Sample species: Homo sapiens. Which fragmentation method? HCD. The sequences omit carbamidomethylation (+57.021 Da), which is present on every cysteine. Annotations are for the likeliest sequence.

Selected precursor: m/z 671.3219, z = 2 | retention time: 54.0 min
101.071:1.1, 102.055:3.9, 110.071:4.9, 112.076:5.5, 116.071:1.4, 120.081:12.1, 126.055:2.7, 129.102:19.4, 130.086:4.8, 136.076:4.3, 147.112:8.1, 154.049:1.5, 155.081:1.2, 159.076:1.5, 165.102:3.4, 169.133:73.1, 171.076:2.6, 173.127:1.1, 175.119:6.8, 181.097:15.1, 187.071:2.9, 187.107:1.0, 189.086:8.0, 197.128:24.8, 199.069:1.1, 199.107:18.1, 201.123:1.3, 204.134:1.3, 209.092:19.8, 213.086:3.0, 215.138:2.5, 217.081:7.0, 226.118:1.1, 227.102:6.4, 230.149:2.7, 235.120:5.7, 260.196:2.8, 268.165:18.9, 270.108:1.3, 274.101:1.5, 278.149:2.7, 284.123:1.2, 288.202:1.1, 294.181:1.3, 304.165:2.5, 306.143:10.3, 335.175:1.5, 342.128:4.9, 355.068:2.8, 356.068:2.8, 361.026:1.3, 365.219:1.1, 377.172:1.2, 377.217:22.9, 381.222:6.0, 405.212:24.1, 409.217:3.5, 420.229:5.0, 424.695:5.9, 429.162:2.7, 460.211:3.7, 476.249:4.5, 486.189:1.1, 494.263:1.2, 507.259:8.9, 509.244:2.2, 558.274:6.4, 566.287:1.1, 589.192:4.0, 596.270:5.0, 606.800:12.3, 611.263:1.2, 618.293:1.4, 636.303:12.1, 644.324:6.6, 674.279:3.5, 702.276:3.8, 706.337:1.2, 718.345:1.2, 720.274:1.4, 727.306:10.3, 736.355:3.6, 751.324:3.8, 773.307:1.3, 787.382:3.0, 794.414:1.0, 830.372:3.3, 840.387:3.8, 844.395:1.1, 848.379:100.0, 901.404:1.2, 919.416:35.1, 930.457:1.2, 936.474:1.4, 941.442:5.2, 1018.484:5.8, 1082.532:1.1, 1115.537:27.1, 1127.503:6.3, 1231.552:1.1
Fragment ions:
a_1+: 102.055
y_1-H2O+: 129.102
y_1-NH3+: 130.086
y_1+: 147.112
internal PV-CO: 169.133
internal ES-CO: 189.086
internal PV: 197.128
internal ES-H2O: 199.069
a_2+: 199.107
b_2-H2O+: 209.092
internal PD: 213.086
internal ES: 217.081
b_2+: 227.102
y_2+: 260.196
internal PVA: 268.165
internal APD: 284.123
internal PPV: 294.181
b_3-H2O+: 306.143
internal PDE: 342.128
internal PPVA: 365.219
b_4-H2O+: 405.212
y_3+: 420.229
y_7++: 424.695
internal PDES: 429.162
y_8++: 460.211
b_5-H2O+: 476.249
b_5+: 494.263
y_4+: 507.259
y_10++: 558.274
internal PDESC: 589.192
y_11++: 606.800
y_5-H2O+: 618.293
y_5+: 636.303
internal PDESCL: 702.276
b_7+: 706.337
y_6+: 751.324
y_7-H2O+: 830.372
y_7+: 848.379
y_8-H2O+: 901.404
y_8+: 919.416
y_9+: 1018.484
y_10+: 1115.537
Rank 1: EPPVAPDESCLK, probability 99%
Calculated mass: 1340.6282 Da | Bond coverage: 11 of 11 | From protein: A-kinase anchor protein 3 (AKAP3, O75969) | Position in protein: 563-574 | Order not shown by the fragments: none